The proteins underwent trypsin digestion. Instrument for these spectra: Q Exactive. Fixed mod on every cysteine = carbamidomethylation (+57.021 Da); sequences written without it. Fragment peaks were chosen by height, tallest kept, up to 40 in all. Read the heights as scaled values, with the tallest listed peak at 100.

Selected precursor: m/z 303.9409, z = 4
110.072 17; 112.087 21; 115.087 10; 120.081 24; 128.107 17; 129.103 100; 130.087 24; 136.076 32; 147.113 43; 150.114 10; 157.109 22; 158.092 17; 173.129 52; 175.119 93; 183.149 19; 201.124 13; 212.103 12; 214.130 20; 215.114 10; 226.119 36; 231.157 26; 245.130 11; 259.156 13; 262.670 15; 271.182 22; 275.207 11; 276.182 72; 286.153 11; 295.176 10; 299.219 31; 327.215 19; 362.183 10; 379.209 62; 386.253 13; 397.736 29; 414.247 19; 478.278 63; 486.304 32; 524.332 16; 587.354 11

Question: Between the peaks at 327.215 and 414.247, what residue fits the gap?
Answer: The separation is 87.032, consistent with serine (S) at residue mass 87.032.

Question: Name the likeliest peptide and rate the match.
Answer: RGISIVTPNKK, 0.99

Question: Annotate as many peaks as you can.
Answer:
129.103  y1-H2O
147.113  y1
486.304  y4
299.219  a3
130.087  y1-NH3
112.087  immonium R-NH3
214.130  b2
414.247  b4
327.215  b3
386.253  a4
275.207  y2
587.354  y5